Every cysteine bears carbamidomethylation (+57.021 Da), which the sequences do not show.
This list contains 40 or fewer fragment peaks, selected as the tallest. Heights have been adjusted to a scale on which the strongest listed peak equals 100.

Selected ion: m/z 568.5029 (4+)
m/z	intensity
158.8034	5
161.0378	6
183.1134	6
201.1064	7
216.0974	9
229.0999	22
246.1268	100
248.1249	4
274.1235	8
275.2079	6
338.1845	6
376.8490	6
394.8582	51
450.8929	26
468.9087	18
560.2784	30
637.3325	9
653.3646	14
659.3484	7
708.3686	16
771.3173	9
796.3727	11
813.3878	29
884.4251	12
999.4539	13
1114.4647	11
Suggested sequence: CITDGTHCVEVDACNTYKK, 90%
Chemical formula: C92H147N27O34S3
Monoisotopic mass: 2269.9766 Da
Share of listed intensity explained: 46%
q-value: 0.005
Residues the ladder does not order: C1-I2, T3-V11, N15-Y17
What each peak is:
158.8034	5	?
161.0378	6	?
183.1134	6	?
201.1064	7	?
216.0974	9	int(NT)
229.0999	22	?
246.1268	100	a2
248.1249	4	?
274.1235	8	b2
275.2079	6	y2
338.1845	6	?
376.8490	6	?
394.8582	51	?
450.8929	26	?
468.9087	18	?
560.2784	30	?
637.3325	9	?
653.3646	14	y5
659.3484	7	?
708.3686	16	?
771.3173	9	?
796.3727	11	y6-17
813.3878	29	y6
884.4251	12	y7
999.4539	13	y8
1114.4647	11	?

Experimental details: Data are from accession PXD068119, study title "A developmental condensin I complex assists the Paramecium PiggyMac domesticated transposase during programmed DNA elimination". This one is from Paramecium tetraurelia. The enzyme used for digestion was trypsin. The instrument in this experiment was timsTOF Pro 2.